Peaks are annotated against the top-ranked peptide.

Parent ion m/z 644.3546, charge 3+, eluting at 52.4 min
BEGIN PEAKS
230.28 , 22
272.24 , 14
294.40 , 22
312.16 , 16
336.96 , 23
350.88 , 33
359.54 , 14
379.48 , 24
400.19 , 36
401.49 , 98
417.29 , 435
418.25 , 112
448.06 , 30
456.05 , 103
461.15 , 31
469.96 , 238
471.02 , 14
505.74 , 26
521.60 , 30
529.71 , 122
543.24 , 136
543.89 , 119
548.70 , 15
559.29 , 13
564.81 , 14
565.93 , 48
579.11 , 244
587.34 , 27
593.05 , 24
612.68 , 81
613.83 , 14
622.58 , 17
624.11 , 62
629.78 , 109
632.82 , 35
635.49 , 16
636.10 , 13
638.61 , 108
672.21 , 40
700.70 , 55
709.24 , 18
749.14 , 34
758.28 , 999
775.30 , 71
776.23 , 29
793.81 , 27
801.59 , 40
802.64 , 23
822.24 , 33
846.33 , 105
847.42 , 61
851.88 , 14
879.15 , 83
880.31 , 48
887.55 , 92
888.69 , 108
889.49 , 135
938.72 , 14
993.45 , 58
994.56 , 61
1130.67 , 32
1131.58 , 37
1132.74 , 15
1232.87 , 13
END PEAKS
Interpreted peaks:
  417.29 y4
  775.30 y8
  846.33 y9
  993.45 y10
  1130.67 y11
  565.93 y11(2+)
  587.34 b1
  294.40 b1(2+)
  350.88 b2(2+)
  801.59 b3
  401.49 b3(2+)
  469.96 b4(2+)
  543.24 b5(2+)
  579.11 b6(2+)
  758.28 b10(2+)
  529.71 b11(3+)
  822.24 b12(2+)
  879.15 b13(2+)
  400.19 y4-NH3
  638.61 prec-H2O(3+)
  418.25 y4 M+1
  776.23 y8 M+1
  802.64 b3 M+1
  847.42 y9 M+1
First choice: [TMT6plex]-K[TMT6plex]LTHFAEGGDAGNR 0.99
Molecular formula: C78[13C]8H137N23[15N]2O25 | Monoisotopic mass: 1930.0427 Da | Precursor error: -0.4 ppm | Cleavages seen: 10 of 13 | From protein: Multisubstrate pseudouridine synthase 7 (PAPYR_1242, A0ABQ8USG0) | Residues: 860-873 | Observed mass: 1930.042 Da | Stretches of unproven order: E7-D10

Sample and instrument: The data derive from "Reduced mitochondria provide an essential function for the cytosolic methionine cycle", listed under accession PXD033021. The sample originates from Paratrimastix pyriformis. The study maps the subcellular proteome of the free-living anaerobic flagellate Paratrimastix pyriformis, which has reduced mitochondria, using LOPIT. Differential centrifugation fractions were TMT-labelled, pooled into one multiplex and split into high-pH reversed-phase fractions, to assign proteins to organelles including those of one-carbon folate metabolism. The sample: material: cells; tmt channels: differential centrifugation subcellular fractions (LOPIT). Digestion was done with trypsin. The fragmentation method was CID, and the measurements were made on Orbitrap Fusion. Expect fragment mass errors of up to 0.5 m/z.